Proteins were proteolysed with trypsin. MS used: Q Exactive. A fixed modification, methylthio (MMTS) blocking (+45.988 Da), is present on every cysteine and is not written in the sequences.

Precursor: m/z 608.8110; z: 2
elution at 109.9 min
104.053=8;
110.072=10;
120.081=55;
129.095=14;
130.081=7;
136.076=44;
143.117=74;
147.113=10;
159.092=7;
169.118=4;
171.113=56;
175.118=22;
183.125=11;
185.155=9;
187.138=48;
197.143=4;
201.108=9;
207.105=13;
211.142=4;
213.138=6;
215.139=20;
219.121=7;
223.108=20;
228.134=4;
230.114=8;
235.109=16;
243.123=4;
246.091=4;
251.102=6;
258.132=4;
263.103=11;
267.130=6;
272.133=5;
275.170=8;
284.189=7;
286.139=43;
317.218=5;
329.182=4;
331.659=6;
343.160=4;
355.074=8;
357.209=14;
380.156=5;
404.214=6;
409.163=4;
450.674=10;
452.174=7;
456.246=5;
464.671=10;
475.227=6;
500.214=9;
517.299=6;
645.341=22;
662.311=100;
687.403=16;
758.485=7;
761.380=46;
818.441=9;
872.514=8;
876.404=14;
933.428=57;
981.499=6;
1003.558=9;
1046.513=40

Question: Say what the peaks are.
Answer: a2 = 143.117, b2 = 171.113, y1 = 175.118, internal-PL = 211.142, internal-LGD = 286.139, y5 2+ = 331.659, y3 = 452.174, b5 = 456.246, y5 = 662.311, y6 = 761.380, y7 = 876.404, y8 = 933.428, y9 = 1046.513

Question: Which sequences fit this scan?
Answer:
1. AVLGDVPLCQR (very strong, 99%)

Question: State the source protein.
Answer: Eukaryotic translation elongation factor 1 gamma (A0A8V0X0T8), residues 289 to 299; it is shared, with other genes numbering 5.